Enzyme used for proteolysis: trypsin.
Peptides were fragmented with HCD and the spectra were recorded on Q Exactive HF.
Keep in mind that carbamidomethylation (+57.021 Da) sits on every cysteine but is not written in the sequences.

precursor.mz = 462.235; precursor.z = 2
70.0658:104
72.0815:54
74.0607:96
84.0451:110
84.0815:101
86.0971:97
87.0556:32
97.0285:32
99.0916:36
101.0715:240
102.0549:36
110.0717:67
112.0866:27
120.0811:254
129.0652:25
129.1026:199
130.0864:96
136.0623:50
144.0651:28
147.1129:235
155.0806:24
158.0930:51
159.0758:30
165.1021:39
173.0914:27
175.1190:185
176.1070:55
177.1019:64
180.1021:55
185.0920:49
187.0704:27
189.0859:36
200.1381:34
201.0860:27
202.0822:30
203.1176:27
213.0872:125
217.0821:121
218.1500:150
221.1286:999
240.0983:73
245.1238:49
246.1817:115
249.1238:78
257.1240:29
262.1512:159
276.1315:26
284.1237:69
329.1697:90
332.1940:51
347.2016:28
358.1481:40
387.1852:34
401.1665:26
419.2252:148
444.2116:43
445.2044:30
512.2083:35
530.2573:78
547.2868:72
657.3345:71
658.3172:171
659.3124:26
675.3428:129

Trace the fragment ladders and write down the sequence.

Precursor m/z = 462.235, charge = 2+, neutral mass = 922.455 Da.

The y ions, taken from the C-terminus, build up from water plus a proton (19.018):
y1 147.1129: +128.0951 = K
y2 218.1500: +71.0371 = A
y3 332.1940: +114.0440 = N
y4 419.2252: +87.0312 = S
y5 547.2868: +128.0616 = Q
y6 675.3428: +128.0560 = Q
From the end of the y ladder to the whole peptide (MH+): 248.12 = a gap consistent with F + T

The steps fix [248.12]QQSNAK, where a mass stands for residues that they leave open.

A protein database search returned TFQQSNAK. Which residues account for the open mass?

Gap 248.12 -> TF (248.116)
The whole peptide comes to 922.451 Da, against 922.455 measured.

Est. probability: 0.99
Interpreted peaks:
a1	74.0607
Q-NH3 immonium	84.0451
K-NH3 immonium	84.0815
N immonium	87.0556
Q immonium	101.0715
F immonium	120.0811
y1-H2O	129.1026
y1-NH3	130.0864
y1	147.1129
y2-H2O	200.1381
int. SN	202.0822
y2	218.1500
a2	221.1286
b2	249.1238
int. QQ	257.1240
y6-H2O²⁺	329.1697
y3	332.1940
y4	419.2252
y5-NH3	530.2573
y5	547.2868
y6-H2O	657.3345
y6-NH3	658.3172
y6	675.3428